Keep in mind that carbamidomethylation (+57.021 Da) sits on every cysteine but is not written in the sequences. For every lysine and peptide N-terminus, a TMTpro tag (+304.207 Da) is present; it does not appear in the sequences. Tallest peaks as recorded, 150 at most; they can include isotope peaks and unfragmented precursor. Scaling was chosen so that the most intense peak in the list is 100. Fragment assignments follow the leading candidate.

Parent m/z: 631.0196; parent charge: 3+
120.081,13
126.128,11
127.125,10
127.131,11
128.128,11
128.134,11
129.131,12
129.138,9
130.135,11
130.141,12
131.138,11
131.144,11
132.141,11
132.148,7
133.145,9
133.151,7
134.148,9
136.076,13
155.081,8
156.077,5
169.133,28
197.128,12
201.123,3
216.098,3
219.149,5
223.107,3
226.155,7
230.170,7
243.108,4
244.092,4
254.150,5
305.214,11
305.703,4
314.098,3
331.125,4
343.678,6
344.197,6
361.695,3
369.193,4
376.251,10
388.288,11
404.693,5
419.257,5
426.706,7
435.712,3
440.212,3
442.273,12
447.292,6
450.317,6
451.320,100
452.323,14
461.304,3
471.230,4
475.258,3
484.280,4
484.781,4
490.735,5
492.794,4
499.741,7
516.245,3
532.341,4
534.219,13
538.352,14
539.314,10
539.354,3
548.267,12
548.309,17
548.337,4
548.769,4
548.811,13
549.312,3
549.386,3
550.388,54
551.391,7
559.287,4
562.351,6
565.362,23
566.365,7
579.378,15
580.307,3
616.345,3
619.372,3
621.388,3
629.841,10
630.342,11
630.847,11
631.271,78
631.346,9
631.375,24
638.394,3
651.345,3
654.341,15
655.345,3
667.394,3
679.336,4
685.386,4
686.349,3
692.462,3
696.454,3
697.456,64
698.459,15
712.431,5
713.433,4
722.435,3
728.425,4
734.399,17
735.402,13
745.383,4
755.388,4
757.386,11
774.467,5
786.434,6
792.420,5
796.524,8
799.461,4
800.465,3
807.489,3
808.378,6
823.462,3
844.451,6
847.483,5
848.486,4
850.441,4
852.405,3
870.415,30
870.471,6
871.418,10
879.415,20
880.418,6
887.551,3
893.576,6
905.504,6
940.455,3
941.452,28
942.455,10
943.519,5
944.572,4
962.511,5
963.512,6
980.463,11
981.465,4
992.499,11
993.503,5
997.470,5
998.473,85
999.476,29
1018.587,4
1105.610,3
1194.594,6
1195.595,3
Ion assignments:
- y1 +K, 451.32
- y2 +V, 550.39
- y3 +F, 697.46
- y4 +V, 796.52
- y5 +P, 893.58
- y5^2, 447.29
- b1 +A, 376.25
- b2 +Y, 539.31
- b3 +D, 654.34
- b4 +T, 755.39
- b5 +D, 870.42
- b6 +A, 941.45
- b7 +G, 998.47
- b9 +PV, 1194.59
- b5-H2O, 852.41
- b7-H2O, 980.46
- int(GP), 155.08
- int(PV-CO), 169.13
- int(PV), 197.13
- int(DAG), 244.09
- int(GPV), 254.15
- int(PVF), 344.20
- imm(F), 120.08
- imm(Y), 136.08
- whole tag, 305.21
- tag reporter, 126.13
- tag reporter, 127.13
- tag reporter, 127.13
- tag reporter, 128.13
- tag reporter, 128.13
- tag reporter, 129.13
- tag reporter, 129.14
- tag reporter, 130.14
- tag reporter, 130.14
- tag reporter, 131.14
- tag reporter, 131.14
- tag reporter, 132.14
- tag reporter, 132.15
- tag reporter, 133.15
- tag reporter, 133.15
- tag reporter, 134.15
- y1 M+1, 452.32
- y2 M+1, 551.39
- b3 M+1, 655.35
- y3 M+1, 698.46
- b5 M+1, 871.42
- b6 M+1, 942.46
- b7-H2O M+1, 981.47
- b7 M+1, 999.48
- b9 M+1, 1195.60
Hits:
  AYDTDAGPVFVK	almost certain
Formula: C75[13C]14H137N15[15N]4O25 | Calculated monoisotopic mass: 1890.0384 Da | Matched intensity: 54% | Protein match: Fructosamine-3-kinase (FN3K, Q9H479) | Species: Homo sapiens | Neutral mass: 1890.037 Da | Residues whose order the peaks leave open: none

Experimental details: Organism(s): Homo sapiens. Cell pellets lysed in NP-40 buffer with protease and phosphatase inhibitors; 50 µg protein trypsin-digested, TMTpro labelled, fractionated, and analysed on an Orbitrap Fusion Lumos with MS2 acquisition. Enzyme: trypsin. Precursors were fragmented using HCD; instrument: Orbitrap Fusion Lumos.